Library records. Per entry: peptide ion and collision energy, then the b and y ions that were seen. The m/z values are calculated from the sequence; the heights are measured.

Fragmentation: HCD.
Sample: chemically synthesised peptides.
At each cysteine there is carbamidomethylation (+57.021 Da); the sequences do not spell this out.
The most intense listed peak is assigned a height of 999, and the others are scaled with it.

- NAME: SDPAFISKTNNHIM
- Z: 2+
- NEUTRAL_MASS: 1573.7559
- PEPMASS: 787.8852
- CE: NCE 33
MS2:
[150.058,60](y1) [203.066,130](b2) [263.142,150](y2) [300.119,450](b3) [371.156,919](b4) [400.201,260](y3)
[472.735,60](y8 2+) [518.225,859](b5) [602.811,240](y10 2+) [628.287,150](y5) [631.309,210](b6) [638.329,150](y11 2+)
[656.818,340](b12 2+) [686.856,829](y12 2+) [729.335,330](y6) [857.430,230](y7) [944.462,999](y8) [1057.546,569](y9)
[1175.569,210](b11) [1204.614,480](y10) [1275.651,160](y11) [1372.704,70](y12)

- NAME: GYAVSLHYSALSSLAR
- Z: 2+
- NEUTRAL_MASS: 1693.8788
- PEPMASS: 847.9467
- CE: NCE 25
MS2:
[175.119,140](y1) [221.092,100](b2) [292.129,509](b3) [391.198,160](b4) [533.304,140](y5) [552.793,330](y10 2+)
[591.314,90](b6) [609.336,200](y11 2+) [646.388,150](y6) [652.852,430](y12 2+) [702.386,460](y13 2+) [728.373,380](b7)
[737.904,500](y14 2+) [804.457,559](y8) [891.436,260](b8) [967.521,869](y9) [1104.580,999](y10) [1217.664,170](y11)
[1304.696,579](y12)

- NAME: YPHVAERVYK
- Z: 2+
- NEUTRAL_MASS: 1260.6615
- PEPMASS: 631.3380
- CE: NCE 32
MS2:
[147.113,40](y1) [261.123,50](b2) [310.176,30](y2) [398.182,90](b3) [476.754,20](b8 2+) [497.251,30](b4)
[501.280,999](y8 2+) [549.806,290](y9 2+) [558.285,40](b9 2+) [565.346,30](y4) [694.388,40](y5) [765.425,370](y6)
[864.494,270](y7) [952.500,20](b8) [1001.553,190](y8) [1098.605,10](y9) [1115.563,10](b9)

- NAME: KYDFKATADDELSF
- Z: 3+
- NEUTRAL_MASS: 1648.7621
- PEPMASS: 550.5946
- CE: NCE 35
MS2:
[166.086,999](y1) [253.118,320](y2) [292.166,20](b2) [407.193,50](b3) [463.243,10](b8 2+) [520.756,50](b9 2+)
[554.261,40](b4) [578.269,80](b10 2+) [642.791,50](b11 2+) [682.356,40](b5) [699.333,20](b12 2+) [753.393,20](b6)
[854.441,10](b7)

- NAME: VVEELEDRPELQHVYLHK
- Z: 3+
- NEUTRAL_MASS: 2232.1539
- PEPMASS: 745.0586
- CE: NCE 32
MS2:
[147.113,165](y1) [199.144,564](b2) [284.172,376](y2) [328.187,82](b3) [397.256,118](y3) [398.727,35](y6 2+)
[457.229,71](b4) [560.319,188](y4) [632.346,47](y10 2+) [659.388,94](y5) [699.356,35](b6) [710.396,141](y11 2+)
[767.910,129](y12 2+) [787.894,71](b13 2+) [796.446,106](y6) [832.431,200](y13 2+) [837.428,71](b14 2+) [888.973,235](y14 2+)
[918.960,35](b15 2+) [924.505,24](y7) [953.495,270](y15 2+) [975.502,24](b16 2+) [1018.016,999](y16 2+) [1037.589,24](y8)
[1044.031,24](b17 2+) [1067.537,188](b9) [1196.579,24](b10) [1263.684,35](y10) [1437.722,47](b12)

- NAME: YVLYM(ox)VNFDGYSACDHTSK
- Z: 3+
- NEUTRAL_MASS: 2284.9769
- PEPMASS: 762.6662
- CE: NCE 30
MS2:
[147.113,70](y1) [234.145,100](y2) [263.139,999](b2) [335.193,110](y3) [374.158,10](y6 2+) [376.223,190](b3)
[409.677,20](y7 2+) [453.193,100](y8 2+) [472.251,210](y4) [534.724,40](y9 2+) [539.286,20](b4) [563.235,110](y10 2+)
[587.278,110](y5) [620.749,50](y11 2+) [686.322,60](b5) [694.283,80](y12 2+) [747.309,220](y6) [751.304,150](y13 2+)
[785.390,60](b6) [800.838,180](y14 2+) [818.346,220](y7) [874.356,250](y15 2+) [899.433,40](b7) [905.378,450](y8)
[955.888,220](y16 2+) [1012.430,220](y17 2+) [1068.442,90](y9) [1125.463,370](y10) [1218.550,20](b10) [1240.490,240](y11)
[1387.558,150](y12) [1501.601,130](y13) [1600.670,70](y14)

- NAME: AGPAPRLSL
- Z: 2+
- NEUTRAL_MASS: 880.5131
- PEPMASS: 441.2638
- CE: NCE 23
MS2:
[129.066,20](b2) [132.102,10](y1) [219.134,10](y2) [226.119,90](b3) [297.156,80](b4) [375.716,10](b8 2+)
[377.235,999](y7 2+) [405.745,160](y8 2+) [585.372,460](y5) [656.409,90](y6) [663.394,20](b7) [750.426,20](b8)
[753.462,80](y7) [810.483,20](y8)

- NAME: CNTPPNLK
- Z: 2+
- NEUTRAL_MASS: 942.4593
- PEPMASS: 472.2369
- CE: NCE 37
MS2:
[147.113,310](y1) [260.197,130](y2) [275.081,340](b2) [284.676,90](y5 2+) [374.240,100](y3) [376.129,110](b3)
[471.293,619](y4) [568.345,999](y5) [669.393,170](y6) [783.436,30](y7)

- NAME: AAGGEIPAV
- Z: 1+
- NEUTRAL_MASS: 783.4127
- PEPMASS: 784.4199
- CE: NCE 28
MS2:
[189.123,10](y2) [200.103,20](b3) [257.124,40](b4) [286.176,999](y3) [386.167,749](b5) [399.260,130](y4)
[499.251,579](b6) [596.304,50](b7) [667.341,50](b8)

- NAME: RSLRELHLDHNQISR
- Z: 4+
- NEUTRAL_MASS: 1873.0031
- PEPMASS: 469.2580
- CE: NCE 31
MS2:
[175.119,123](y1) [257.166,35](b4 2+) [262.151,210](y2) [309.172,53](y5 2+) [321.688,35](b5 2+) [357.224,18](b3)
[374.212,193](b9 3+) [375.235,368](y3) [377.701,228](y6 2+) [419.899,280](b10 3+) [435.215,35](y7 2+) [446.759,228](b7 2+)
[457.913,438](b11 3+) [491.757,35](y8 2+) [500.599,193](b12 3+) [503.294,438](y4) [560.286,18](y9 2+) [560.815,999](b9 2+)
[573.308,35](y14 3+) [617.337,350](y5) [629.344,228](b10 2+) [686.366,70](b11 2+) [754.395,35](y6)

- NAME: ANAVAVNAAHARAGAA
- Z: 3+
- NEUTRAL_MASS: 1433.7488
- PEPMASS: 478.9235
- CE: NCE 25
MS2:
[161.092,20](y2) [186.087,320](b2) [257.124,180](b3) [356.193,60](b4) [427.230,30](b5) [455.236,130](y10 2+)
[495.759,70](b11 2+) [504.770,170](y11 2+) [516.289,50](y6) [540.289,999](y12 2+) [589.823,529](y13 2+) [609.329,10](b13 2+)
[625.342,649](y14 2+) [637.839,20](b14 2+) [653.348,90](y7) [673.358,10](b15 2+) [682.363,60](y15 2+) [724.385,60](y8)
[795.422,50](y9) [909.465,90](y10) [1008.533,20](y11) [1079.570,10](y12)

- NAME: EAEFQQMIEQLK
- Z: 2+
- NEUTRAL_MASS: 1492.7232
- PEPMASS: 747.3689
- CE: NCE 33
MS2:
[147.113,380](y1) [201.087,639](b2) [260.197,400](y2) [330.130,669](b3) [381.215,10](y6 2+) [388.255,400](y3)
[477.198,80](b4) [509.273,20](y8 2+) [517.298,999](y4) [582.808,30](y9 2+) [605.257,60](b5) [630.382,699](y5)
[733.315,60](b6) [761.423,859](y6) [864.356,40](b7) [889.481,699](y7) [977.440,20](b8) [1017.540,460](y8)
[1164.608,390](y9) [1293.651,120](y10)

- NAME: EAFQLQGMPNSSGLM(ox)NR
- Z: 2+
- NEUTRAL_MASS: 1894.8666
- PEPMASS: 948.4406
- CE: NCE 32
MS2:
[175.119,60](y1) [201.087,210](b2) [348.155,110](b3) [476.214,130](b4) [589.298,70](b5) [606.303,50](y5)
[693.335,60](y6) [780.367,50](y7) [991.463,999](y9) [1116.514,210](b10) [1122.503,100](y10) [1179.525,420](y11)
[1290.578,100](b12) [1307.583,240](y12) [1420.667,90](y13)